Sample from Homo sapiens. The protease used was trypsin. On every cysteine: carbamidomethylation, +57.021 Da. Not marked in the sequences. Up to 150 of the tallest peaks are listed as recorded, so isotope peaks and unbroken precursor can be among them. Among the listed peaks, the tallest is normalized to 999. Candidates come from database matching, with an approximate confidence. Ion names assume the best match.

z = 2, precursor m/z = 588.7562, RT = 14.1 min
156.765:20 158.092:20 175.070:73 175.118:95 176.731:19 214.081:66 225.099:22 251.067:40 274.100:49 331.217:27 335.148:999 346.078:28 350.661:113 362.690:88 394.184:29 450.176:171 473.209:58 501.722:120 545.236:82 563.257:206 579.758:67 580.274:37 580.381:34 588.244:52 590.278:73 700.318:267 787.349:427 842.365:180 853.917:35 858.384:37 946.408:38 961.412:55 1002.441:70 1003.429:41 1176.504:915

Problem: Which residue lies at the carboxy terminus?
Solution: Arginine (R)

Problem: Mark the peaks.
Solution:
  335.15 y2
  1176.50 precursor
  787.35 y6
  700.32 y5
  563.26 y4
  842.37 b9
  450.18 y3
  501.72 y9^2
  350.66 y5^2
  175.12 y1
  545.24 y10^2
  175.07 b2
  1002.44 y9
  579.76 precursor-18^2
  214.08 b3-18
  473.21 y8^2
  858.38 y7
  394.18 y6^2
  158.09 y1-17

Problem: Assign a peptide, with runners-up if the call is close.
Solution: SSGSASHIDCR
How sure: almost certain, 99%
Alternative assignments: none